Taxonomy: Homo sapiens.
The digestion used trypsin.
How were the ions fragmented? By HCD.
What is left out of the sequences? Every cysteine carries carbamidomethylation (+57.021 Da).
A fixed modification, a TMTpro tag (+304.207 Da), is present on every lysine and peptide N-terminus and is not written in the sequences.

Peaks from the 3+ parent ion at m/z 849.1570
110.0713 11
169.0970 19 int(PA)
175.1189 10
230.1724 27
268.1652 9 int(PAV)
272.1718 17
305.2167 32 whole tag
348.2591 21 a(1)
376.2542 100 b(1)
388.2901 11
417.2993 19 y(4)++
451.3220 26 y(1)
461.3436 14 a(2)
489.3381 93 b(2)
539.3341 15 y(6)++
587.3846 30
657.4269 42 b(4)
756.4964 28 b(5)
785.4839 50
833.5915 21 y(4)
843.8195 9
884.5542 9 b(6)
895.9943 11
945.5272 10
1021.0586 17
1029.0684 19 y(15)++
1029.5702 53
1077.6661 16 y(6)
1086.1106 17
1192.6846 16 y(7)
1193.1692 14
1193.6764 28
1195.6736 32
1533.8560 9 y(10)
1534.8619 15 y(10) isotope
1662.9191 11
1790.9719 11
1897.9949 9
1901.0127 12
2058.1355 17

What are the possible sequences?
ALPAVQQNNLDEDLIRK
Chance of being right: 0.99

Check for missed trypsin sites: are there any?
Cleavage was missed after R16, for a total of 1.

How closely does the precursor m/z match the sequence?
Calculated m/z: 849.1580; error: -1.1 ppm.

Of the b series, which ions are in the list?
b1, b2, b4, b5 and b6.

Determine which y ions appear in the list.
y1, y4, y6, y7, y10 and y15.